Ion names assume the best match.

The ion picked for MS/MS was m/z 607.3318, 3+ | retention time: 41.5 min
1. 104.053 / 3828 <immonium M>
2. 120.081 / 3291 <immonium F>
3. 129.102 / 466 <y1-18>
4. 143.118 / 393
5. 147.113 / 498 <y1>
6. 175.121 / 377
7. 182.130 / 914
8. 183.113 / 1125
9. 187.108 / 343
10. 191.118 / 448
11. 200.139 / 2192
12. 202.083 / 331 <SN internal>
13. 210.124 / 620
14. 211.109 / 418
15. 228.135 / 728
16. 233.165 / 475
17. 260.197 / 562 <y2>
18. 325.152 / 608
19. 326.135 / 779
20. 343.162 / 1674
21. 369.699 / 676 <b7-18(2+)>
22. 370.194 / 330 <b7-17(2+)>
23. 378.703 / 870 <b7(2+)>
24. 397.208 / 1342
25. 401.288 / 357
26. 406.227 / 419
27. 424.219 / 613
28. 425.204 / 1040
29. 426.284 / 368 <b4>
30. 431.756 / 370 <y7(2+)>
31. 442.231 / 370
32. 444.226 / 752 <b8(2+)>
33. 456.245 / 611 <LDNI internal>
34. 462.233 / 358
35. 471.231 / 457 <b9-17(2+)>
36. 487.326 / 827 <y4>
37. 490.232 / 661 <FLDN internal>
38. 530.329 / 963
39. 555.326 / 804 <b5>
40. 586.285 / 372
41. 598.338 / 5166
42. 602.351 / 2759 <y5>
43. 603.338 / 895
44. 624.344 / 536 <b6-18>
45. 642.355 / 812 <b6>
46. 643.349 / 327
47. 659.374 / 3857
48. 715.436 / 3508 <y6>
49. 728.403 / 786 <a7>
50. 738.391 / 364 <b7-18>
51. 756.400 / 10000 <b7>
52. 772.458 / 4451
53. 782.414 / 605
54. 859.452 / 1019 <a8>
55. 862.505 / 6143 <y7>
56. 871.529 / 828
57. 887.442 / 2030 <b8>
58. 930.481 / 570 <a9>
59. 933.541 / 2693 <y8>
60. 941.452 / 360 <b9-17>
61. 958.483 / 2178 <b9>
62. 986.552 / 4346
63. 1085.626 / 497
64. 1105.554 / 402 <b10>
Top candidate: IRGVESNMAFLDNILK (99%)
Modified residues: none; Elemental formula: C80H134N22O24S; Theoretical neutral mass: 1818.9662 Da; Matched intensity: 57%; Bonds covered: 11 of 15; Species: Cellulophaga lytica; Order not fixed by the main ion series: I1-V4, N13-I14
Another precursor seems to contribute: QVDVIEEILR, charge 2, m/z 607.35; its peaks: y1 175.121, b2 228.135, b3 343.162, y3 401.288, b4 442.231, y4 530.329, y5 659.374, y6 772.458, y7 871.529, y8 986.552, y9 1085.626

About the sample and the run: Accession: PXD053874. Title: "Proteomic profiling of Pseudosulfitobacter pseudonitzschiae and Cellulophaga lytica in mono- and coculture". The study's record names Cellulophaga lytica and Pseudosulfitobacter pseudonitzschiae. Sample details: material: cells from agar colonies; medium: RMAR agar (1.2% agar). Enzyme: trypsin. Instrument: Orbitrap Exploris 480 (fragmentation by HCD).